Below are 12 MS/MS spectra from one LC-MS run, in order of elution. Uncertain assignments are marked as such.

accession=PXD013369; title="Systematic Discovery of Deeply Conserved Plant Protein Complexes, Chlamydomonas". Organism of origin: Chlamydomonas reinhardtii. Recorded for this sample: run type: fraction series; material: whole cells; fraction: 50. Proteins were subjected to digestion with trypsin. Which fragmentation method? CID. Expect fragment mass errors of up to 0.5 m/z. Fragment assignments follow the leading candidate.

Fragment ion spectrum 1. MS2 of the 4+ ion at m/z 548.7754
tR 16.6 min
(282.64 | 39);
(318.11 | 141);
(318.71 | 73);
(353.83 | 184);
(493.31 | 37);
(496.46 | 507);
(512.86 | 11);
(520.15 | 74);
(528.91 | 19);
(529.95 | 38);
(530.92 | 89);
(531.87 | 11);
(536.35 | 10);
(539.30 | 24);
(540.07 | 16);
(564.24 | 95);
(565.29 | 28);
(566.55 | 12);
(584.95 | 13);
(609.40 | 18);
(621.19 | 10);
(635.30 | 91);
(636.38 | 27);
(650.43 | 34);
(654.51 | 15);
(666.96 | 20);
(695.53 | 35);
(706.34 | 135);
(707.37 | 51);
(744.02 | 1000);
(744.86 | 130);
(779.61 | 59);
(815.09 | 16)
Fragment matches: b7^2 282.64; b8^2 318.11; b9^2 353.83; b6 493.31; y17^3 496.46; y18^3 520.15; b7 564.24; b7 M+1 565.29; b8 635.30; b8 M+1 636.38; y15^2 666.96; y16^2 695.53; b9 706.34; b9 M+1 707.37; y17^2 744.02; y18^2 779.61
Interpretation: HAAAAAAAAPGDGGGGAEVAGSATKR, probability 90%

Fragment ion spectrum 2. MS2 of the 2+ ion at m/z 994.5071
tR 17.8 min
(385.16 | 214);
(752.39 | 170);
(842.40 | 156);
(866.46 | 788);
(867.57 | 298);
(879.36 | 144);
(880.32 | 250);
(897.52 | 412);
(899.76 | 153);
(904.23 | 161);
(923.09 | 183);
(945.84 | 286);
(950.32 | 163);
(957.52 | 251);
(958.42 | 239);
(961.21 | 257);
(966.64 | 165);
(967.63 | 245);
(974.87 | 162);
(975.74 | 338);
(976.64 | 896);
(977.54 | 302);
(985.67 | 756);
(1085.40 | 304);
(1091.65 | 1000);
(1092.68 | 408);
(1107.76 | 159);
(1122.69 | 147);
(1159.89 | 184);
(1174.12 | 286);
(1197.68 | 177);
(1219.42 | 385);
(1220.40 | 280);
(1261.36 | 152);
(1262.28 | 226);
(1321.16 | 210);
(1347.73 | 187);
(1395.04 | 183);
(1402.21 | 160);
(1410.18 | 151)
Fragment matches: b3 or y3 385.16; b6-17 or y6-17 752.39; y7 866.46; y7 M+1 867.57; b7-18 879.36; b7-17 880.32; b7 897.52; parent-18^2 985.67; y9 1091.65; y9 M+1 1092.68; b9 1122.69; b10 or y10 1219.42; y11 or b11 1347.73
Interpretation: QQQQQQQPQPQQQPLR, probability 90%

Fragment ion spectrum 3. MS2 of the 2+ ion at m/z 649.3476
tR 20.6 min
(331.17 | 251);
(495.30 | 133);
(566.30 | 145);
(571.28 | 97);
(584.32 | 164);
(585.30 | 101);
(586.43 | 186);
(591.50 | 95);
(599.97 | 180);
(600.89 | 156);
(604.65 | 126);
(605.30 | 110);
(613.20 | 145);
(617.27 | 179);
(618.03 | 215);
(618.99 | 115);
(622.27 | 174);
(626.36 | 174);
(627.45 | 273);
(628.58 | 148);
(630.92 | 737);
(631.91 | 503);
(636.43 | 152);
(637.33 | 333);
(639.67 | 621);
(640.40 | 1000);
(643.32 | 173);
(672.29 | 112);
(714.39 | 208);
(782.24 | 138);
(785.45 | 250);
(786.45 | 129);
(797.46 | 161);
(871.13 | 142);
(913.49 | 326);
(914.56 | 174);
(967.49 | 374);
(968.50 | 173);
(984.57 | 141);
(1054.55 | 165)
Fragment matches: y3 331.17; b8-18 495.30; b9-18 566.30; b9 584.32; y6 586.43; y7-17 626.36; b10-18 637.33; parent-18^2 640.40; y7 643.32; y8 714.39; y9 785.45; y9 M+1 786.45; y11 913.49; y11 M+1 914.56; b14 967.49; b14 M+1 968.50; y12 984.57; b15 1054.55
Interpretation: GGAGAAGAAAGGVVSPK, probability 99%

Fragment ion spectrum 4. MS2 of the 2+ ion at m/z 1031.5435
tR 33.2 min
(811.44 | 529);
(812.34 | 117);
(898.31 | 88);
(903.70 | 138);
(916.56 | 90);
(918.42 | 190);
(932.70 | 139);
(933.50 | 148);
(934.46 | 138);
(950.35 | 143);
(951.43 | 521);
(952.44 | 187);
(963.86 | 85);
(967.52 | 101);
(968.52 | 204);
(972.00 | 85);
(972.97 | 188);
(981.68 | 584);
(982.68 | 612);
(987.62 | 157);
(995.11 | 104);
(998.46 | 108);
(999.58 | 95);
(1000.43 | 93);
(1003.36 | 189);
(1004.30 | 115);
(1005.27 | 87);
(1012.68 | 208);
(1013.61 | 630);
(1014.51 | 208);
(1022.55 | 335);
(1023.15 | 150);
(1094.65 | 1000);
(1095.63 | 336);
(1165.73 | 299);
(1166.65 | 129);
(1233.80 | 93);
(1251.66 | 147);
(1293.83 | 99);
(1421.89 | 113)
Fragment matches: y9 811.44; y9 M+1 812.34; y18^2 903.70; b8-17 951.43; b8-17 M+1 952.44; y19^2 967.52; b8 968.52; parent-18^2 1022.55; y12 1094.65; y12 M+1 1095.63; y13 1165.73; y13 M+1 1166.65; b11 1251.66; y14 1293.83; y15 1421.89
Interpretation: QQQQQQQAPSVGPAAAAVVR, probability 90%

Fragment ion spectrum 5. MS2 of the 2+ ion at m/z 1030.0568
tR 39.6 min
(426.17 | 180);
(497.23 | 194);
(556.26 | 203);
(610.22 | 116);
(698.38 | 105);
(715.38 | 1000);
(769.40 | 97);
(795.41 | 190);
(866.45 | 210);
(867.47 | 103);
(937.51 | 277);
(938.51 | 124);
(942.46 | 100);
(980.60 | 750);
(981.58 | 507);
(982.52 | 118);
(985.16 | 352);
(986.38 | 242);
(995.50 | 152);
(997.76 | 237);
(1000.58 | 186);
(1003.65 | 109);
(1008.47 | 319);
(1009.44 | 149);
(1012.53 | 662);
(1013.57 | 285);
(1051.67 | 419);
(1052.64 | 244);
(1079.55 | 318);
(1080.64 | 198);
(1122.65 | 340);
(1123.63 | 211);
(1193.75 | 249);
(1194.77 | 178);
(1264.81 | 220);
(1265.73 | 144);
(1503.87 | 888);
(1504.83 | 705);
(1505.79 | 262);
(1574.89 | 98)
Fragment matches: b7 556.26; b10 795.41; b11 866.45; b11 M+1 867.47; b12 937.51; b12 M+1 938.51; y12 980.60; y12 M+1 981.58; b13 1008.47; b13 M+1 1009.44; y13 1051.67; y13 M+1 1052.64; b14 1079.55; b14 M+1 1080.64; y14 1122.65; y14 M+1 1123.63; y15 1193.75; y15 M+1 1194.77; y16 1264.81; y16 M+1 1265.73; y19 1503.87; y19 M+1 1504.83; y20 1574.89
Interpretation: EAAAAAAPAAAAAAPAAAAAAAAPAK, probability 90%

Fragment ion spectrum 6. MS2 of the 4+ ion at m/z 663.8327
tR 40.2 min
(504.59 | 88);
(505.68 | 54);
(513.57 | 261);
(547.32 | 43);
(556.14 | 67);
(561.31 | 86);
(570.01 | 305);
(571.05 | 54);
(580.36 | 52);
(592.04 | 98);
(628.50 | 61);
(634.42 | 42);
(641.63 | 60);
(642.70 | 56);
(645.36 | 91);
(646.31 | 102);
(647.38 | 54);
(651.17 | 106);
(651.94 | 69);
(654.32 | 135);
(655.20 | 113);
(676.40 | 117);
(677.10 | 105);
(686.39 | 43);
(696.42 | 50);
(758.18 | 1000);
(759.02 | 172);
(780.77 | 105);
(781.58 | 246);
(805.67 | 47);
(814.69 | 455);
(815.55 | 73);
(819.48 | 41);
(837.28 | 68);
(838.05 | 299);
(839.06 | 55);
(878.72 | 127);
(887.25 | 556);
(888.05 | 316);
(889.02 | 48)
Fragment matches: b9^2 513.57; b10^2 570.01; y6 634.42; y13^2 676.40; b6 696.42; y14^2 or y21^3 758.18; y15^2 814.69; y8 819.48; y16^2 878.72
Interpretation: KDHSEVSNQLYANYAIGKDVAAMK, probability 90%

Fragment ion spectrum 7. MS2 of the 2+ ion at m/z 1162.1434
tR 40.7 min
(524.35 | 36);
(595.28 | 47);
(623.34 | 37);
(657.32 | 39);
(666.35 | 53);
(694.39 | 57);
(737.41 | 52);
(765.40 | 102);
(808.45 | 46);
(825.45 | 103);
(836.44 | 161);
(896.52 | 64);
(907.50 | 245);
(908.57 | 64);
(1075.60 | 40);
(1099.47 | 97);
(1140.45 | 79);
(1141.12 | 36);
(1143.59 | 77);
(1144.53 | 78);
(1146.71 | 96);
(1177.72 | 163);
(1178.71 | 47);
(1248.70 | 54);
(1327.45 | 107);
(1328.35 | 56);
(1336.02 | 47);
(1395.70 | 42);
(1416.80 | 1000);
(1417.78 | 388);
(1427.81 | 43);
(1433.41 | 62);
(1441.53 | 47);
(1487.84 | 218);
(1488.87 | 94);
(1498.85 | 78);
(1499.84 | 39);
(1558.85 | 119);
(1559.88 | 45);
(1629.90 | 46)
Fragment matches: a7 524.35; a8 595.28; b8 623.34; y7 657.32; a9 666.35; b9 694.39; a10 737.41; b10 765.40; y9 825.45; b11 836.44; y10 896.52; b12 907.50; b12 M+1 908.57; b14 1075.60; b15 1146.71; y13 1177.72; y13 M+1 1178.71; y14 1248.70; y16 1416.80; y16 M+1 1417.78; b18 1427.81; y17 1487.84; y17 M+1 1488.87; b19 1498.85; b19 M+1 1499.84; y18 1558.85; y18 M+1 1559.88; y19 1629.90
Interpretation: AVAAAPAAAAAAPAAPALAPAPSAAPSK, probability 90%

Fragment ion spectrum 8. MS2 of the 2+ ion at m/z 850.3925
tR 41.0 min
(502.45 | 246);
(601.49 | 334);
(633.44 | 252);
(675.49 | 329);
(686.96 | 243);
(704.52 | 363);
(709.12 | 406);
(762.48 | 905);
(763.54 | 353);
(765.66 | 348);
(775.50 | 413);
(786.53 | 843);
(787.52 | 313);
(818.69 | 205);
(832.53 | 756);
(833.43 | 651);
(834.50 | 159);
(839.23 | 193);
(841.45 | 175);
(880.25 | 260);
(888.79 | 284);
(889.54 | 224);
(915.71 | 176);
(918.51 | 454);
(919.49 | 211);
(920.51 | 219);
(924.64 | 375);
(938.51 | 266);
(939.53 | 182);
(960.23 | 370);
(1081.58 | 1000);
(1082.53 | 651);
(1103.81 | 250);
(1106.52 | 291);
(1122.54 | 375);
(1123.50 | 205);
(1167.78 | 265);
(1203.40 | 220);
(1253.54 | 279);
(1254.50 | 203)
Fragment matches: y7 675.49; y14^2 709.12; y8 762.48; y8 M+1 763.54; y15^2 765.66; parent-18^2 841.45; y10 918.51; y10 M+1 919.49; b9-18 920.51; b9 938.51; b9 M+1 939.53; y12 1122.54; y12 M+1 1123.50; y13 1253.54; y13 M+1 1254.50
Interpretation: GILYMGM[+15.9949]GVSGGEEGAR, probability 70% or GILYM[+15.9949]GMGVSGGEEGAR, probability 25%

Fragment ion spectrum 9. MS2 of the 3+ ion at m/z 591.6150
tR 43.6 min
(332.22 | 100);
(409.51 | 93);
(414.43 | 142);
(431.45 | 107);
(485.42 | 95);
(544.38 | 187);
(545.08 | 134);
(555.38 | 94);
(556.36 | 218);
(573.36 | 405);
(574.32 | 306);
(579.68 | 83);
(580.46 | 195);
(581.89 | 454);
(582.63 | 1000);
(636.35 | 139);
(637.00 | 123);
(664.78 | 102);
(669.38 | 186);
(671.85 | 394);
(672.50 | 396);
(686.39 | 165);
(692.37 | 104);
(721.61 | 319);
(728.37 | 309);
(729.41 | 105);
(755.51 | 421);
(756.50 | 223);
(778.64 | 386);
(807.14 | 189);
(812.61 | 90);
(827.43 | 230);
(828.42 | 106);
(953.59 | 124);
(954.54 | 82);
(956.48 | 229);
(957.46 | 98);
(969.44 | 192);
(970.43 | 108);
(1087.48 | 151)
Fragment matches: b3 332.22; b8^2 409.51; y7^2 414.43; y9^2 544.38; b6 573.36; y11^2 or b12-18^2 636.35; b7-17 669.38; y12^2 671.85; b7 686.39; y13^2 721.61; y6 728.37; y6 M+1 729.41; y14^2 778.64; y15^2 807.14; y7 827.43; y7 M+1 828.42; y8 956.48; y8 M+1 957.46; y9 1087.48
Interpretation: C[+57.0215]GNVAAIMEVDEHLSK, probability 99%

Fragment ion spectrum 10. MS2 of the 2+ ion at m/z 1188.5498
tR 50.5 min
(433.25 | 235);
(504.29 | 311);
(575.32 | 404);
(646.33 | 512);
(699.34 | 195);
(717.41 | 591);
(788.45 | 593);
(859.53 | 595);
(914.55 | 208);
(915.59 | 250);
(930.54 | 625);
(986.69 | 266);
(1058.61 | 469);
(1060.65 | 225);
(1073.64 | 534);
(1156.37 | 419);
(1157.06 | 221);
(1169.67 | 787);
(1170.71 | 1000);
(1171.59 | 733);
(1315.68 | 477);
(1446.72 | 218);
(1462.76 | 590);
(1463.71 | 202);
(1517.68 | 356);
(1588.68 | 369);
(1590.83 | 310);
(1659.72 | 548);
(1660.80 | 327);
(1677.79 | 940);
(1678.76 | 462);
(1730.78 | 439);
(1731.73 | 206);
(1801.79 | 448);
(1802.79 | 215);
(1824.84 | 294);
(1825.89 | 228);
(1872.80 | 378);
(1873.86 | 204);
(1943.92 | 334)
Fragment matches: y5 433.25; y6 504.29; y7 575.32; y8 646.33; b5 699.34; y9 717.41; y10 788.45; y11 859.53; b7 914.55; y12 930.54; y20^2 986.69; y13 1058.61; y15 1315.68; b11 1446.72; y16 1462.76; y16 M+1 1463.71; b12 1517.68; b13 1588.68; y17 1590.83; b14 1659.72; b14 M+1 1660.80; y18 1677.79; y18 M+1 1678.76; b15 1730.78; b15 M+1 1731.73; b16 1801.79; b16 M+1 1802.79; y19 1824.84; y19 M+1 1825.89; b17 1872.80; b17 M+1 1873.86; b18 1943.92
Interpretation: FQEFFSQM[+15.9949]EQQAAAAAAAAGTGK, probability 99%

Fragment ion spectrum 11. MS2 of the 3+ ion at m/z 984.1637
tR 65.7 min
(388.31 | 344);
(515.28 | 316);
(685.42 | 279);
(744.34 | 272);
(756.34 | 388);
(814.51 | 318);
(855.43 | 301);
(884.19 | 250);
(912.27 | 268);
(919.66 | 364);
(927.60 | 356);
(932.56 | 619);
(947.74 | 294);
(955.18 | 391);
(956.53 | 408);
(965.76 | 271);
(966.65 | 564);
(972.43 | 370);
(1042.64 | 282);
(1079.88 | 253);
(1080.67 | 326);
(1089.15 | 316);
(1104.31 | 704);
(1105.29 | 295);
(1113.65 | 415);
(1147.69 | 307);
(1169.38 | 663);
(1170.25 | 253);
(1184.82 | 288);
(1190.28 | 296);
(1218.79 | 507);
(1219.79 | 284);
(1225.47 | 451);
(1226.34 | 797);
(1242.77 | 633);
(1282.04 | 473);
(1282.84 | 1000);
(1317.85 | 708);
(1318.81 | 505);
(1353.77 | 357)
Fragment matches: y4 388.31; y7 685.42; b8 744.34; y8 814.51; b18^2 884.19; b19^2 919.66; y9 927.60; y19-18^2 947.74; b20^2 955.18; y19^2 956.53; y10 1042.64; y22^2 1104.31; y11 1113.65; y23^2 1147.69; b24^2 1169.38; y12 1184.82; b25^2 1225.47; b26^2 1282.04; y26^2 1282.84; b27^2 1317.85
Interpretation: GEEAAAQSPPTDDLAEALAADLEALLAAAR, probability 90%

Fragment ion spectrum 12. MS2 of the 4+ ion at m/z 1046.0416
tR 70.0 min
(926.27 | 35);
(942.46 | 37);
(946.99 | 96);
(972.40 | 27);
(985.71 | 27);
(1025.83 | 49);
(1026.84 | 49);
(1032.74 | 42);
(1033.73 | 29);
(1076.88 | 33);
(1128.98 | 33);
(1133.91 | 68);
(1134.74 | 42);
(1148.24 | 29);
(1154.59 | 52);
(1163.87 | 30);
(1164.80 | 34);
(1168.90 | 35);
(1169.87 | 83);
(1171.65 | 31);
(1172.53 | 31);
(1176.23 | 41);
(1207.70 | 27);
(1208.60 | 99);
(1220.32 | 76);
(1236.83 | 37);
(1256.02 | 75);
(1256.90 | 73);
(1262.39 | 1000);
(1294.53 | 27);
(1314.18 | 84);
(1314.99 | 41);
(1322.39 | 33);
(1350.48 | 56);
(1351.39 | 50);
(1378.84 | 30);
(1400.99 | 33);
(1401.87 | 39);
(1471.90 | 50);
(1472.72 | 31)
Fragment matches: -
Interpretation: ELGVPIIMHDYLTGGFTANTSLAIYC[+57.0215]RDNGLLLHIHR, probability 90%